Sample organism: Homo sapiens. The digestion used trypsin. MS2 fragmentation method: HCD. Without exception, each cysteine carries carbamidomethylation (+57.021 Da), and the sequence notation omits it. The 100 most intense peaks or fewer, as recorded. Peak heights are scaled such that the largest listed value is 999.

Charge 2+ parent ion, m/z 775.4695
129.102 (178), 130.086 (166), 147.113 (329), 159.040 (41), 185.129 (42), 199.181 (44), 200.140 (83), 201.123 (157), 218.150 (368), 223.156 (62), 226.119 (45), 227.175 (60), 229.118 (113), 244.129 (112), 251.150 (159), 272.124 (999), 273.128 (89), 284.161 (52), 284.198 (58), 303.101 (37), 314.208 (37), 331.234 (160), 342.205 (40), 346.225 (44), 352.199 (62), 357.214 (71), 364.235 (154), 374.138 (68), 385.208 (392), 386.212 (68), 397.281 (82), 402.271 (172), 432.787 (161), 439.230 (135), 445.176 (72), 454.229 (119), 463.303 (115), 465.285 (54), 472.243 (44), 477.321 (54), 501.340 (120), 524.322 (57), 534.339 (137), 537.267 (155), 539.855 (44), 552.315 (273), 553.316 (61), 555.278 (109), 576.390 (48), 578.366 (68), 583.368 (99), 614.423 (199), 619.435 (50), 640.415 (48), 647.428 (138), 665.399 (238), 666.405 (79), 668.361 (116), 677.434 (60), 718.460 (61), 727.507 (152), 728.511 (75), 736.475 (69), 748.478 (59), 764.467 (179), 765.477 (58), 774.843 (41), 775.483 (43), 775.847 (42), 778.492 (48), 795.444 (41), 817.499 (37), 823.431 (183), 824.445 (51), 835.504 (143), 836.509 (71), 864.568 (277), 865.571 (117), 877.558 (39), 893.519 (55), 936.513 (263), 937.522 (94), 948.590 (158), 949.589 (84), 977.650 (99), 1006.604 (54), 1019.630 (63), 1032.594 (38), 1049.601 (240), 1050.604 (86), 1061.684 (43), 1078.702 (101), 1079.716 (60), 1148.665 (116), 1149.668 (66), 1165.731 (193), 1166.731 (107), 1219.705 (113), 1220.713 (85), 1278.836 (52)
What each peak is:
129.102 y1-18
130.086 y1-17
147.113 y1
159.040 b1
185.129 int. AL
199.181 int. LL-28
200.140 y2-18
201.123 y2-17
218.150 y2
223.156 int. LH-28
227.175 int. LL
244.129 a2
251.150 int. LH
272.124 b2
273.128 b2 iso1
284.198 int. LVA
314.208 y3-17
331.234 y3
352.199 int. TLH
357.214 a3
364.235 int. LHL
385.208 b3
386.212 b3 iso1
397.281 int. LLVA
402.271 y4
432.787 y8(2+)
439.230 int. STLH
454.229 b4-18
463.303 int. HLLV
465.285 int. TLHL
472.243 b4
477.321 int. LHLL
501.340 y5
539.855 y10(2+)
555.278 b5-18
583.368 y11(2+)
614.423 y6
668.361 b6-18
727.507 y7
728.511 y7 iso1
823.431 b7
864.568 y8
865.571 y8 iso1
936.513 b8
937.522 b8 iso1
977.650 y9
1049.601 b9
1050.604 b9 iso1
1078.702 y10
1148.665 b10
1149.668 b10 iso1
1165.731 y11
1166.731 y11 iso1
1219.705 b11
1220.713 b11 iso1
Possible identities:
1) [Carbamyl]-DLLSTLHLLVALAK, 0.99
PTMs: carbamylation on the N-terminus; Error: +0.3 ppm; Explained intensity: 69%; Source protein: Gamma-parvin (PARVG, Q9HBI0); Location: 135-148; Species: Homo sapiens